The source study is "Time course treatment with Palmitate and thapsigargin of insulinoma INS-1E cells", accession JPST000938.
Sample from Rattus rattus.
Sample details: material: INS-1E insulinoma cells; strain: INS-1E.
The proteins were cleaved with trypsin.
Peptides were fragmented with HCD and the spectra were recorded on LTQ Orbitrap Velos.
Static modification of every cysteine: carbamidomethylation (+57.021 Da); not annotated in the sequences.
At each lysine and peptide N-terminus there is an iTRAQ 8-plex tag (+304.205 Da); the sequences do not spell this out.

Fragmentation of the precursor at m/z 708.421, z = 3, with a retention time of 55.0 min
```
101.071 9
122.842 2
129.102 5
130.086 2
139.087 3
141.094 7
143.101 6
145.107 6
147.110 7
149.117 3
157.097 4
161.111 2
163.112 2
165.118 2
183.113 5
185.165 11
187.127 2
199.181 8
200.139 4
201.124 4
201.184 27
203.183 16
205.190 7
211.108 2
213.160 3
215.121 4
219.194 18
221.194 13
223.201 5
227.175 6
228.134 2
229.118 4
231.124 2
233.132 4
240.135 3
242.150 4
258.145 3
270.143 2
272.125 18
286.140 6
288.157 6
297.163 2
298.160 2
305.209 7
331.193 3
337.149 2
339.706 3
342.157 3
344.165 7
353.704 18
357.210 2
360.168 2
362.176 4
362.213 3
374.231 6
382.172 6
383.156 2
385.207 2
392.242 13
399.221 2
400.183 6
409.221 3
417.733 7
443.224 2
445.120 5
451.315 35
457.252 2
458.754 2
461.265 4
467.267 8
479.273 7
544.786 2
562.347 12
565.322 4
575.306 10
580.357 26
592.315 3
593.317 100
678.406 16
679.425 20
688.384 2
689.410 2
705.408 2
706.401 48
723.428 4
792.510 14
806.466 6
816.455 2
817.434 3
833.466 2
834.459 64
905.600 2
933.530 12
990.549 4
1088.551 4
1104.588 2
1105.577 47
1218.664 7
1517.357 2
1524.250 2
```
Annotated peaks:
101.071,imm(Q)
129.102,int VG-CO
157.097,int VG
185.165,int LV-CO
199.181,int LI-CO
200.139,int NI-CO
201.124,int DL-CO
213.160,int LV
227.175,int LI
228.134,int NI
229.118,int DL
242.150,int IQ
272.125,int VGD
286.140,int GDL
305.209,whole tag
385.207,int VGDL
392.242,b1
399.221,int GDLI
400.183,int QVGD
443.224,int SNIQ
451.315,y1
461.265,b2-H2O
479.273,b2
562.347,y2-H2O
565.322,a3
575.306,b3-H2O
580.357,y2
593.317,b3
678.406,a4
679.425,y3
688.384,b4-H2O
706.401,b4
792.510,y4
806.466,a5
816.455,b5-H2O
817.434,b5-NH3
834.459,b5
905.600,y5
933.530,b6
990.549,b7
1088.551,b8-NH3
1105.577,b8
1218.664,b9
First choice: SSNIQVGDLILVEK - 0.99
Elemental formula: C80[13C]14H163N23[15N]2O29
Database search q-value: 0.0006
Measured neutral mass: 2122.241 Da
Order taken from the database: none